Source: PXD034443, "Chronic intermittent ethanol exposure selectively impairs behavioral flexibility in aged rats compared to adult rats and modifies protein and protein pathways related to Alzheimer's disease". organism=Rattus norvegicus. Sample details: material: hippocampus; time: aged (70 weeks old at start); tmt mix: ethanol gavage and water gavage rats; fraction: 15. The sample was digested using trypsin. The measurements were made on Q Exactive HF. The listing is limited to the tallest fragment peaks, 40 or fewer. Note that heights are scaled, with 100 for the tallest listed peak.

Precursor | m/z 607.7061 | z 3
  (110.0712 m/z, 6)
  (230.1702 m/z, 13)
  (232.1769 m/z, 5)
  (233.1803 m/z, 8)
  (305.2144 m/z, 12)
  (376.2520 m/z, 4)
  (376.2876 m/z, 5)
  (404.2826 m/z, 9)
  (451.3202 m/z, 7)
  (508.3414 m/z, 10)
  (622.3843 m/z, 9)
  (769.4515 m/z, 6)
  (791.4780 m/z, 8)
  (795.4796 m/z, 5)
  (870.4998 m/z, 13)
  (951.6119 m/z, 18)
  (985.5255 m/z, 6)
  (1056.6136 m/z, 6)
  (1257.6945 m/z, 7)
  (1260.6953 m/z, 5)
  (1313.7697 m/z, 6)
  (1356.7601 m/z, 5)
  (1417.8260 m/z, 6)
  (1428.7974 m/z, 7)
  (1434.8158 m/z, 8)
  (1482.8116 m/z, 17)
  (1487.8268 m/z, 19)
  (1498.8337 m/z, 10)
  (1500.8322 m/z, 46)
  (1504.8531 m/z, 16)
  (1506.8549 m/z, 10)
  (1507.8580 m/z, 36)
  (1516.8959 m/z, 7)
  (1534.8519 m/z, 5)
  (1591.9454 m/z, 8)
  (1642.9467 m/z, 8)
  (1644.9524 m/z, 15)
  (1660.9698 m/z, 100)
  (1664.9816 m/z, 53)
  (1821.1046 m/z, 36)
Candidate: [+304.2071]-VK[+304.2071]DTFNGK[+304.2071], probability 99%
Mods: a TMTpro tag on the N-terminus, a TMTpro tag on K2 and a TMTpro tag on K8
Share of listed intensity explained: 25%
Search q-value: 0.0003
Protein's organism: Rattus norvegicus
Observed mass: 1820.096 Da
Order not fixed by the main ion series: none
Fragment matches: 305.2144 [cleaved tag], 376.2876 [a1], 404.2826 [b1], 451.3202 [y1], 508.3414 [y2], 622.3843 [y3], 769.4515 [y4], 870.4998 [y5], 951.6119 [b3], 985.5255 [y6], 1313.7697 [b6], 1417.8260 [y7], 1821.1046 [precursor]